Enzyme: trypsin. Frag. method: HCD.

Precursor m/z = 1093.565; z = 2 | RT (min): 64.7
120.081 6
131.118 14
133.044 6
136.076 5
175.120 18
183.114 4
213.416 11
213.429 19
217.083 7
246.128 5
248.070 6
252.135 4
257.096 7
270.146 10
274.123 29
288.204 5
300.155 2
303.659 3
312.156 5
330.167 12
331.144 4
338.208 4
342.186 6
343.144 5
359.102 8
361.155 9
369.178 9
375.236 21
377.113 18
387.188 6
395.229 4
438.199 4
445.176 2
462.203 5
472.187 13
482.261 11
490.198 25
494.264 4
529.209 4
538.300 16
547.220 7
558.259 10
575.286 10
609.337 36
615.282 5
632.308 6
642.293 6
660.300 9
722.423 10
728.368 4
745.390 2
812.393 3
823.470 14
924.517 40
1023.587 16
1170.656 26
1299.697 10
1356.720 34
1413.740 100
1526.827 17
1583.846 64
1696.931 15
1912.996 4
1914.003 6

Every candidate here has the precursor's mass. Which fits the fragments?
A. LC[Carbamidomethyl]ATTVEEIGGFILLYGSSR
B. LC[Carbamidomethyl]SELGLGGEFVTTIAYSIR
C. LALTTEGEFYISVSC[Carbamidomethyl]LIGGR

Pick B, LC[Carbamidomethyl]SELGLGGEFVTTIAYSIR.

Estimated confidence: high, 99%
What each peak is:
120.08 → imm(F)
133.04 → imm(C(cam))
136.08 → imm(Y)
175.12 → y1
217.08 → SE internal
246.13 → a2
248.07 → C[Carbamidomethyl]S internal
274.12 → b2
288.20 → y2
300.16 → ELG internal
312.16 → SEL-H2O internal
330.17 → SEL internal
343.14 → b3-H2O
359.10 → C[Carbamidomethyl]SE-H2O internal
361.16 → b3
375.24 → y3
377.11 → C[Carbamidomethyl]SE internal
387.19 → SELG internal
462.20 → a4
472.19 → b4-H2O
490.20 → b4
538.30 → y4
609.34 → y5
632.31 → a6
642.29 → b6-H2O
660.30 → b6
722.42 → y6
812.39 → b8-H2O
823.47 → y7
924.52 → y8
1023.59 → y9
1170.66 → y10
1299.70 → y11
1356.72 → y12
1413.74 → y13
1526.83 → y14
1583.85 → y15
1696.93 → y16
1913.00 → y18
1914.00 → y18 isotope